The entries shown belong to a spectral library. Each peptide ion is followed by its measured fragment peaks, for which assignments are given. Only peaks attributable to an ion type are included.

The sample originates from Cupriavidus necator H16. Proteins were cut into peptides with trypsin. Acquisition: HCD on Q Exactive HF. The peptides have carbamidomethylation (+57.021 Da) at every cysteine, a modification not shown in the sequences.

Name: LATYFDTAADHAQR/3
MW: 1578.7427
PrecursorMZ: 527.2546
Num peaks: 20
110.07 43 H immonium
120.08 100 F immonium
136.08 77 Y immonium
157.13 67 a2
175.12 32 y1
185.13 51 b2
237.12 70 internal-TY-CO
265.12 24 internal-TY
303.18 18 y2
374.22 17 y3
435.22 25 y8 2+
492.73 18 y9 2+
511.27 40 y4
566.26 46 y10 2+
626.30 26 y5
697.34 41 y6
768.37 30 y7
869.42 38 y8
984.45 36 y9
1131.52 36 y10
Assignment confidence: 0.99